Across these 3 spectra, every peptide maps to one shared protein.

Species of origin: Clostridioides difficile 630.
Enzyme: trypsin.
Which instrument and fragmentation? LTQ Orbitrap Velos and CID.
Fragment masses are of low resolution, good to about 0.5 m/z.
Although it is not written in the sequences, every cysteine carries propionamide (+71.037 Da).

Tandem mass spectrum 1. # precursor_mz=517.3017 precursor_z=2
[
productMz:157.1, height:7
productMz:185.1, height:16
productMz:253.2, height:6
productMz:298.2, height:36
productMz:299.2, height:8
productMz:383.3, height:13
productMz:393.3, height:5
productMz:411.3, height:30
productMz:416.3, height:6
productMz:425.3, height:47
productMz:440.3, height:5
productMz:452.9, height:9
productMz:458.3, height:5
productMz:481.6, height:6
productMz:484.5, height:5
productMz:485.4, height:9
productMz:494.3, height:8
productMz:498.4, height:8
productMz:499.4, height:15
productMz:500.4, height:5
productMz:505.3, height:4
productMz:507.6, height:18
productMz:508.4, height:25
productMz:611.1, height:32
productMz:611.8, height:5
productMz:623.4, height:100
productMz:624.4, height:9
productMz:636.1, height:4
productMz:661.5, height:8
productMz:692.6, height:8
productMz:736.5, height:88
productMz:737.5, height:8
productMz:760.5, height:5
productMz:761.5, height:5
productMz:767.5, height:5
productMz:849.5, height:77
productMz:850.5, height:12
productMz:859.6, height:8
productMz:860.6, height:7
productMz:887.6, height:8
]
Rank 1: ALLITEVM[Oxidation]K
Estimated probability: 99%
Annotation:
mz,ion
157.1,a2
185.1,b2
298.2,b3
383.3,a4
411.3,b4
416.3,y7-H2O++
425.3,y7++
484.5,a5
494.3,b5-H2O
505.3,y4-NH3
508.4,p-H2O++
623.4,y5
624.4,y5 isotope
736.5,y6
737.5,y6 isotope
849.5,y7
850.5,y7 isotope
859.6,a8
887.6,b8

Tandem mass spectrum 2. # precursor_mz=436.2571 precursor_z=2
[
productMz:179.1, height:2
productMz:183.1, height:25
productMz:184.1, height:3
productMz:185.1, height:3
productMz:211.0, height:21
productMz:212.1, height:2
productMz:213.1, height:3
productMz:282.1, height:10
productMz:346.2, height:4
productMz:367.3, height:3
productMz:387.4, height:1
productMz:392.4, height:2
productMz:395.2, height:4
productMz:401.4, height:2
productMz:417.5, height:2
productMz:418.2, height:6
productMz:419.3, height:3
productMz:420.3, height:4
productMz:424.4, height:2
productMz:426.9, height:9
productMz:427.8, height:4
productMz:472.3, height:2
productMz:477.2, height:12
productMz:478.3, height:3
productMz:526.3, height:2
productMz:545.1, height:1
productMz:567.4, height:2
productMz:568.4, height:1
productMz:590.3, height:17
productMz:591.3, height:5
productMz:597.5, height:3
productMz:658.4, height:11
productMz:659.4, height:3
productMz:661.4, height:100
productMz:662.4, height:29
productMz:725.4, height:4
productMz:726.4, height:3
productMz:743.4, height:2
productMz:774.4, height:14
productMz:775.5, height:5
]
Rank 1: PLAIMAQK
Estimated probability: 99%
Annotation:
mz,ion
183.1,a2
211.0,b2
282.1,b3
346.2,y3
367.3,a4
395.2,b4
477.2,y4
478.3,y4 isotope
526.3,b5
590.3,y5
591.3,y5 isotope
597.5,b6
661.4,y6
662.4,y6 isotope
725.4,b7
774.4,y7
775.5,y7 isotope

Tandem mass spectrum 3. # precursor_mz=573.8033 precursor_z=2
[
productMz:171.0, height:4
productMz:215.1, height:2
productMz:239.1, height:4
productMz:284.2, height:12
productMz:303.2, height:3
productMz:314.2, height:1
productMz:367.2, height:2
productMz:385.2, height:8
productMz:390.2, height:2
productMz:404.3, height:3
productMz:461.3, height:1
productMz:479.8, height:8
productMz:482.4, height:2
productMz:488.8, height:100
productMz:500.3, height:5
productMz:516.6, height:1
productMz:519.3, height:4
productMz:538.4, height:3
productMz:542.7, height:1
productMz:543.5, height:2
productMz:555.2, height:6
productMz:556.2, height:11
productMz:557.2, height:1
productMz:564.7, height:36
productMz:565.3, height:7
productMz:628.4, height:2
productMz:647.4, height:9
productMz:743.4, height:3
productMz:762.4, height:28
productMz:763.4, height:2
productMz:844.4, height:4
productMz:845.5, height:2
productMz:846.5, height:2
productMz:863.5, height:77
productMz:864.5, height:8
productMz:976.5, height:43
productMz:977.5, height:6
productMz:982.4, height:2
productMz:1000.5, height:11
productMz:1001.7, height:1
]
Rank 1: AVITDQDTGVK
Estimated probability: 99%
Annotation:
mz,ion
171.0,b2
284.2,b3
303.2,y3
367.2,b4-H2O
385.2,b4
404.3,y4
479.8,y9-H2O++
482.4,b5-H2O
488.8,y9++
500.3,b5
519.3,y5
538.4,y10++
564.7,p-H2O++
628.4,b6
647.4,y6
743.4,b7
762.4,y7
763.4,y7 isotope
844.4,b8
863.5,y8
864.5,y8 isotope
976.5,y9
977.5,y9 isotope
982.4,b10-H2O
1000.5,b10
1001.7,b10 isotope

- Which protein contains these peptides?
  Aldehyde-alcohol dehydrogenase (adhE1, Q184F6).

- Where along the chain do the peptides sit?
  PLAIMAQK (53-60), AVITDQDTGVK (613-623), ALLITEVMK (746-754).

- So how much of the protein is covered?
  28/867 residues (3%).